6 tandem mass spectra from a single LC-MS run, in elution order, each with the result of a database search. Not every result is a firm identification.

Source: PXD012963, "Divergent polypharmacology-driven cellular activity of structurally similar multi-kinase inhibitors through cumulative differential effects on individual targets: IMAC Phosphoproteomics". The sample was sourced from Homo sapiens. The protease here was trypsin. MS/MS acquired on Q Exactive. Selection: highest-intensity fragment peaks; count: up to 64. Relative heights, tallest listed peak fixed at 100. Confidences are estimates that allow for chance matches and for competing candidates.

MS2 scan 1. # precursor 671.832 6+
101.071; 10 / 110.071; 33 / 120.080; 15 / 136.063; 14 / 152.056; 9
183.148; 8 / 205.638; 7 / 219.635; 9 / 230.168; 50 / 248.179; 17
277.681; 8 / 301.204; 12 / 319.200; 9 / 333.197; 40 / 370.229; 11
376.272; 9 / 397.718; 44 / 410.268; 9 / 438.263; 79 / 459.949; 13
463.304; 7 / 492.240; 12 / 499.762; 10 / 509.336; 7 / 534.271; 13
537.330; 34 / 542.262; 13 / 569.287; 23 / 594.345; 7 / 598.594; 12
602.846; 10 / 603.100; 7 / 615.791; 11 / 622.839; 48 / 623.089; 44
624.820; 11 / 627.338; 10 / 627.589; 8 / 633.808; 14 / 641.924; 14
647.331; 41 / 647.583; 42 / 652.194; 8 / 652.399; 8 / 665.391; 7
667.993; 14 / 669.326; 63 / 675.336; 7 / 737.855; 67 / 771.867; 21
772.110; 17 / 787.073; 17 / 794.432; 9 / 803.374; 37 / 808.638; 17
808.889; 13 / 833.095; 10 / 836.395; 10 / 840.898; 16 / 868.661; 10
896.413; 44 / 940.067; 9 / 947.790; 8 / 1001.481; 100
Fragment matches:
y1 +K[TMT6plex] 376.272
y2 +S 463.304
y3 +M 594.345
y7^2+ 569.287
y8^2+ +E 633.808
y9^2+ +A 669.326
y10^2+ +H 737.855
y10^3+ 492.240
y11^2+ +M 803.374
y12^2+ +W 896.413
y14^2+ +PI 1001.481
y14^3+ 667.993
y15^3+ +K[TMT6plex] 787.073
y19^3+ 947.790
b1 +[TMT6plex]-A 301.204
b2 +H 438.263
b2^2+ 219.635
b3 +V 537.330
b4 +Q 665.391
b4^2+ 333.197
b5 +E 794.432
b5^2+ 397.718
b7^2+ +FG 499.762
b14^3+ 675.336
b8-H2O^2+ 534.271
a2 410.268
a3 509.336
Imm-Q 101.071
Imm-H 110.071
Imm-F 120.080
intact tag 230.168
Putative peptide: [TMT6plex]-AHVQEFGSVDDDHK[TMT6plex]PIWMHAEEREEMSK[TMT6plex] picked at isotope +1 - almost certain, 99%
Mods: a TMT 6/10/11-plex tag on the N-terminus, a TMT 6/10/11-plex tag on K14 and a TMT 6/10/11-plex tag on K28 | Bond coverage: 18 of 27 | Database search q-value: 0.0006 | Protein: Kinesin light chain 4 (KLC4, Q9NSK0) | Residues: 409-436 | Organism: Homo sapiens | Observed mass: 4024.948 Da (M+1 peak) | Stretches of unproven order: F6-G7, S8-V9, D10-H13, P15-I16, E22-E25

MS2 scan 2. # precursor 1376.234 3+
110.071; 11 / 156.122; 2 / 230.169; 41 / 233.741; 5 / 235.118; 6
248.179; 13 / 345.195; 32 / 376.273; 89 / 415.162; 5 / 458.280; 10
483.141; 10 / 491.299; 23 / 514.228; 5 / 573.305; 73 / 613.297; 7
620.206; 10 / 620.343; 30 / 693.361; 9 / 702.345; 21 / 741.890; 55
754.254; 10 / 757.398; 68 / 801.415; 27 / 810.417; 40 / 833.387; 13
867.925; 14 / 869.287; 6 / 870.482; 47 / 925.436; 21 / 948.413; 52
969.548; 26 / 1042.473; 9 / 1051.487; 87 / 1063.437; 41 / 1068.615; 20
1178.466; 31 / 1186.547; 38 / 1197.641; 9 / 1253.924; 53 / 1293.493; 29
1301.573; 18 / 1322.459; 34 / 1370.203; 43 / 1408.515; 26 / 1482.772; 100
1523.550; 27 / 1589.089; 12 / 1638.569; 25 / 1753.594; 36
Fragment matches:
y1 +K[TMT6plex] 376.273
y2 +D 491.299
y3 +E 620.343
y4 +H 757.398
y5 +L 870.482
y6 +V 969.548
y7 +V 1068.615
y10^2+ +GME 693.361
y11 +P 1482.772
y11^2+ 741.890
y12^2+ +H 810.417
y13^2+ +D 867.925
y14^2+ +D 925.436
y16^2+ +HD 1051.487
b1 +[TMT6plex]-D 345.195
b2 +L 458.280
b3 +D 573.305
b4 +E 702.345
b5 +M 833.387
b6 +D 948.413
b7 +D 1063.437
b8 +D 1178.466
b9 +D 1293.493
b10 +D 1408.515
b11 +D 1523.550
b12 +D 1638.569
b13 +D 1753.594
b20^2+ 1253.924
b21^2+ +H 1322.459
y12-H2O^2+ 801.415
y16-H2O^2+ 1042.473
p-NH3^3+ 1370.203
int HP 235.118
int PGME 415.162
int DHDD 483.141
int PGMEV 514.228
int PGMEVV 613.297
Imm-H 110.071
intact tag 230.169
Putative peptide: [TMT6plex]-DLDEMDDDDDDDDVGDHDDDHPGMEVVLHEDK[TMT6plex] picked at isotope +1 - almost certain, 99%
Mods: a TMT 6/10/11-plex tag on the N-terminus and a TMT 6/10/11-plex tag on K32 | Bond coverage: 26 of 31 | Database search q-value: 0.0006 | Protein: 116 kDa U5 small nuclear ribonucleoprotein component (EFTUD2, Q15029) | Residues: 32-63 | Organism: Homo sapiens | Observed mass: 4125.680 Da (M+1 peak) | Stretches of unproven order: V14-D16, H17-D18, G23-E25

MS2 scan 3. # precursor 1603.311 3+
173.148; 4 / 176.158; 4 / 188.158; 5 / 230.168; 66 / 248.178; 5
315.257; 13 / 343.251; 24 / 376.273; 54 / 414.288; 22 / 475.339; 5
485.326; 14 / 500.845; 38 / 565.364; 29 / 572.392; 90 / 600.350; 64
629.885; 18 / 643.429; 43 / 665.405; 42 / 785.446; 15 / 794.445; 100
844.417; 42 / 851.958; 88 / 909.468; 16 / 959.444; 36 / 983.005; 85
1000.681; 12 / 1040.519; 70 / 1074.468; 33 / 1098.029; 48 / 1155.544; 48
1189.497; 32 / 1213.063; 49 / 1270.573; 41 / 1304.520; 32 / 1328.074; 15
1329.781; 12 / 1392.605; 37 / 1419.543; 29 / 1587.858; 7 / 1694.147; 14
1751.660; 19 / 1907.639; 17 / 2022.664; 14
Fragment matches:
y1 +K[TMT6plex] 376.273
y2 +V 475.339
y3 +P 572.392
y4 +A 643.429
y5 +K[TMT6plex] 1000.681
y5^2+ 500.845
y6^2+ +E 565.364
y7^2+ +E 629.885
y8^2+ +A 665.405
y10^2+ +EE 794.445
y11^2+ +D 851.958
y12^2+ +D 909.468
y13^2+ +F 983.005
y14^2+ +D 1040.519
y15^2+ +D 1098.029
y16^2+ +D 1155.544
y17^2+ +D 1213.063
y18^2+ +D 1270.573
y19^2+ +D 1328.074
y20^2+ +E 1392.605
b1 +[TMT6plex]-L 343.251
b2 +A 414.288
b3 +A 485.326
b4 +D 600.350
b6 +ED 844.417
b7 +D 959.444
b8 +D 1074.468
b9 +D 1189.497
b10 +D 1304.520
b11 +D 1419.543
y10-H2O^2+ 785.446
a1 315.257
intact tag 230.168
Putative peptide: [TMT6plex]-LAADEDDDDDDEEDDDEDDDDDDFDDEEAEEK[TMT6plex]APVK[TMT6plex] picked at isotope +2 - almost certain, 99%
Mods: a TMT 6/10/11-plex tag on the N-terminus, a TMT 6/10/11-plex tag on K32 and a TMT 6/10/11-plex tag on K36 | Bond coverage: 29 of 35 | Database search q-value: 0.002 | Protein: Nucleophosmin (NPM1, P06748) | Residues: 158-193 | Organism: Homo sapiens | Observed mass: 4806.911 Da (M+2 peak) | Stretches of unproven order: E5-D6, E12-D16

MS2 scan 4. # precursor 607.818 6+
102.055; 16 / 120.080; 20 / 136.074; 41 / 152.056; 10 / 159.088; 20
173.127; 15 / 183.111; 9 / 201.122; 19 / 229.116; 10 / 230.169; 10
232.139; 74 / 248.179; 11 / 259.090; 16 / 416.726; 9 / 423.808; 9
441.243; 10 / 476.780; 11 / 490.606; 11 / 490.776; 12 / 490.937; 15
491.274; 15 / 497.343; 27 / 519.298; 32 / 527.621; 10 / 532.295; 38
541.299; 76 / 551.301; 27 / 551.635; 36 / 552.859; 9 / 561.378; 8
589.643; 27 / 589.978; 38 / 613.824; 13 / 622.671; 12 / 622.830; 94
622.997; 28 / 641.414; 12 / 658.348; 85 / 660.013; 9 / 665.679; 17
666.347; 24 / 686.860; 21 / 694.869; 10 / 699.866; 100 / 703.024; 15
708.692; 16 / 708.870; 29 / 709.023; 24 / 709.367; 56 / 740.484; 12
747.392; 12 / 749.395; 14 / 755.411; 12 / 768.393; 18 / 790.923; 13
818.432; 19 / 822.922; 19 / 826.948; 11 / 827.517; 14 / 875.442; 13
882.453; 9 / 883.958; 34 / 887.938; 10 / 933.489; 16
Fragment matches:
y2 +GR 232.139
y7^2+ 519.298
y11^2+ 755.411
y12^2+ +A 790.923
y12^3+ 527.621
y13^3+ +A 551.301
y14^2+ +D 883.958
y14^3+ 589.643
y15^2+ +V 933.489
y15^3+ 622.671
y16^3+ +E 665.679
y17^3+ +E 708.692
b6^2+ 441.243
b7^2+ +V 490.776
b8^2+ +T 541.299
b9^2+ +Y 622.830
b10^2+ +A 658.348
b11^2+ +T 708.870
b13^2+ +VE 822.922
y14-NH3^2+ 875.442
b8-H2O^2+ 532.295
b9-H2O^2+ 613.824
b11-H2O^2+ 699.866
b12-H2O^2+ 749.395
int VT-CO 173.127
int VT-H2O 183.111
int VT 201.122
int VE 229.116
int EE 259.090
Imm-E 102.055
Imm-F 120.080
Imm-Y 136.074
intact tag 230.169
b7^2+ isotope 491.274
y13^3+ isotope 551.635
y14^3+ isotope 589.978
y17^3+ isotope 709.023
b11^2+ isotope 709.367
Putative peptide: [TMT6plex]-SRGFGFVTYATVEEVDAAMNARPHK[TMT6plex]VDGR picked at isotope +3 - highly likely, 95%
Mods: a TMT 6/10/11-plex tag on the N-terminus and a TMT 6/10/11-plex tag on K25 | Bond coverage: 15 of 28 | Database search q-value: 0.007 | Observed mass: 3640.864 Da (M+3 peak) | Stretches of unproven order: S1-F6, M19-R22, P23-D27, G28-R29

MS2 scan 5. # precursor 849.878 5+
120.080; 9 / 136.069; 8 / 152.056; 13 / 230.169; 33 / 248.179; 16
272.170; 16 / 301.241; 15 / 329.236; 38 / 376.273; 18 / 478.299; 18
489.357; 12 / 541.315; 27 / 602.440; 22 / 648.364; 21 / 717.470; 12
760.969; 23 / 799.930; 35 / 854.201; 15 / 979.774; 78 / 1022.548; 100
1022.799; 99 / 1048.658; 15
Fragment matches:
y1 +K[TMT6plex] 376.273
y2 +I 489.357
y3 +I 602.440
y4 +D 717.470
y7 +FAI 1048.658
y9^2+ +K[TMT6plex]D 760.969
b1 +[TMT6plex]-V 329.236
b3 +PD 541.315
b5^2+ +GK[TMT6plex] 478.299
b8^2+ +PEN 648.364
a1 301.241
Imm-F 120.080
intact tag 230.169
Putative peptide: [TMT6plex]-VPDGK[TMT6plex]PENEFAFNAEFK[TMT6plex]DK[TMT6plex]DFAIDIIK[TMT6plex] picked at isotope +2 - more likely than not, 65% or [TMT6plex]-VPDGK[TMT6plex]PENEFAFN[Deamidated]AEFK[TMT6plex]DK[TMT6plex]DFAIDIIK[TMT6plex] picked at isotope +1 - less likely, 20% or [TMT6plex]-VPDGK[TMT6plex]PEN[Deamidated]EFAFNAEFK[TMT6plex]DK[TMT6plex]DFAIDIIK[TMT6plex] picked at isotope +1 - less likely, 5%
Either deamidation, or the instrument picked a heavier isotope.
Protein: Inorganic pyrophosphatase (PPA1, Q15181) | Residues: 195-221 | Organism: Homo sapiens | Observed mass: 4244.354 Da (M+2 peak)

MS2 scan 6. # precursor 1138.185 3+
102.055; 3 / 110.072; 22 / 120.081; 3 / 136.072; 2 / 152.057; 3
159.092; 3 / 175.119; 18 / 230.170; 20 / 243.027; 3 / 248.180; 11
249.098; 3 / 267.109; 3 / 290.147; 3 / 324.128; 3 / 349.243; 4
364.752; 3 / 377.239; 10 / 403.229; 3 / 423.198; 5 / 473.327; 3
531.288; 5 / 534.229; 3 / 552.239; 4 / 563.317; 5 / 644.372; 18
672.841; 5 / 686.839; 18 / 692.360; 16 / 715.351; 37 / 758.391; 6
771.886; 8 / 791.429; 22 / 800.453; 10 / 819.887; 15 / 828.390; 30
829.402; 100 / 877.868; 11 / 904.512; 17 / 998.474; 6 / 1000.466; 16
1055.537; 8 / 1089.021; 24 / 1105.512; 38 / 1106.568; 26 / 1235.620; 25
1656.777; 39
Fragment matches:
y1 +R 175.119
y2 +D 290.147
y3 +L 403.229
y4 +Q 531.288
y5 +L 644.372
y15^2+ 877.868
b1 +[TMT6plex]-F 377.239
b2 +W 563.317
b3 +E 692.360
b4 +V 791.429
b5 +I 904.512
b7 +SD 1106.568
b8 +E 1235.620
b9^2+ +H 686.839
b10^2+ +G 715.351
b11^2+ +I 771.886
b12^2+ +D 829.402
b17^2+ 1089.021
y9-H3PO4 1000.466
b16-H2O^2+ 998.474
a1 349.243
int EH-H2O 249.098
int EH 267.109
int EHG 324.128
int HGID 423.198
Imm-E 102.055
Imm-H 110.072
Imm-F 120.081
Imm-W 159.092
intact tag 230.170
Putative peptide: [TMT6plex]-FWEVISDEHGIDPTGTYHGDS[Phospho]DLQLDR picked at isotope +1 - highly likely, 95%
Mods: a TMT 6/10/11-plex tag on the N-terminus and phosphorylation on S21 | Bond coverage: 17 of 26 | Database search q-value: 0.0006 | Protein: Tubulin beta chain (TUBB, P07437) | Residues: 20-46 | Organism: Homo sapiens | Observed mass: 3411.533 Da (M+1 peak) | Stretches of unproven order: S6-D7, P13-Y17, H18-D22